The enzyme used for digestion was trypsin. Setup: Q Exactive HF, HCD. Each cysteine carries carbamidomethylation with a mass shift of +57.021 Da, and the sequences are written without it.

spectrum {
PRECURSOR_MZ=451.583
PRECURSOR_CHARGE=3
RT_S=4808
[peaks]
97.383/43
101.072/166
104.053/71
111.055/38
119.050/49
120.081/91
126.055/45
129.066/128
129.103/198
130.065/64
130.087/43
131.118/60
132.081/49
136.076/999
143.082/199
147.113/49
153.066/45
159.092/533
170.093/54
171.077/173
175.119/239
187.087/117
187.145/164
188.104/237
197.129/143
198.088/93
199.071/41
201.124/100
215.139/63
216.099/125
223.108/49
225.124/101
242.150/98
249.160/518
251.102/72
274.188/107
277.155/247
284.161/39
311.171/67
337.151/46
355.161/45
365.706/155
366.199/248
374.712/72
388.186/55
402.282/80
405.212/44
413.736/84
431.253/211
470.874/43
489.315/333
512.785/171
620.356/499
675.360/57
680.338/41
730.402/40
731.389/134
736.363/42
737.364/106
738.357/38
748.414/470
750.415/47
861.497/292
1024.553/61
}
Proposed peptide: NTLYLQMSKVR, probability 0.99
Molecular formula: C59H101N17O17S; Calculated mass: 1351.7282 Da; Matched intensity: 68%; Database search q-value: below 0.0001; Precursor neutral mass: 1351.727 Da; Order not shown by the fragments: N1-T2
What each peak is:
y(1): 175.12
y(2): 274.19
y(3): 402.28
y(4): 489.32
y(5): 620.36
y(6): 748.41
y(6)++: 374.71
y(7): 861.50
y(7)++: 431.25
y(8): 1024.55
y(8)++: 512.79
b(2): 216.10
y(6)-H2O: 730.40
y(6)-NH3: 731.39
y(6)-H2O++: 365.71
y(6)-NH3++: 366.20
b(2)-H2O: 198.09
b(2)-NH3: 199.07
b(3)-H2O: 311.17
a(2): 188.10
int. TL-CO: 187.15
int. TL-H2O: 197.13
int. TL: 215.14
int. LQ: 242.15
int. LY-CO: 249.16
int. LY: 277.16
int. YLQ: 405.21
imm(Q): 101.07
imm(M): 104.05
imm(Y): 136.08